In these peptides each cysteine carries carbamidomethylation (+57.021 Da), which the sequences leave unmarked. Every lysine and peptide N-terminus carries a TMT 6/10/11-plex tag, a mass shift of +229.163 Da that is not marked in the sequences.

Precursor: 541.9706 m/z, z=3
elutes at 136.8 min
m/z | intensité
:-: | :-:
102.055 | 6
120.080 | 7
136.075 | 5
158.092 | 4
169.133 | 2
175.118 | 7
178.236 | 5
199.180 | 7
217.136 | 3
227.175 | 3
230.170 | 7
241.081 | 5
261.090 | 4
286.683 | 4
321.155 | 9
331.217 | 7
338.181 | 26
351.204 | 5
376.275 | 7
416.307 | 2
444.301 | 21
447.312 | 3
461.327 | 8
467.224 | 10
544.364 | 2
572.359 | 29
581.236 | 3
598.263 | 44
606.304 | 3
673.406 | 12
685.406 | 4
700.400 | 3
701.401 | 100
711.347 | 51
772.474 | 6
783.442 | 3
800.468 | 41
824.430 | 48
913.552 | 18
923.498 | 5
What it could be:
1) TLQEVLIMEYR, 0.99
Mods: only the fixed ones | Molecular formula: C70[13C]4H123N16[15N]O21S | Precursor error: -0.3 ppm | Backbone bonds with an ion: 10 of 10 | Source protein: 3-hydroxyisobutyryl-CoA hydrolase (HIBCH, A0ABI7ZCK7) | Residues: 353-363 | Organism: Felis catus | Measured neutral mass: 1622.890 Da | Order not shown by the fragments: none
Labelled peaks: 102.055 is imm E | 136.075 is imm Y | 158.092 is y1-NH3+ | 175.118 is y1+ | 199.180 is int LI-CO | 227.175 is int LI | 230.170 is whole tag | 261.090 is int ME | 321.155 is y2-NH3+ | 331.217 is b1+ | 338.181 is y2+ | 416.307 is a2+ | 444.301 is b2+ | 467.224 is y3+ | 544.364 is a3+ | 572.359 is b3+ | 581.236 is y4-NH3+ | 598.263 is y4+ | 673.406 is a4+ | 701.401 is b4+ | 711.347 is y5+ | 772.474 is a5+ | 783.442 is b5-NH3+ | 800.468 is b5+ | 824.430 is y6+ | 913.552 is b6+ | 923.498 is y7+

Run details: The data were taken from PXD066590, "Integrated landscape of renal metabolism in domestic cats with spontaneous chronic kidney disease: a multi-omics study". This one is from Felis catus. Cleavage enzyme: trypsin. Run on Orbitrap Fusion Lumos.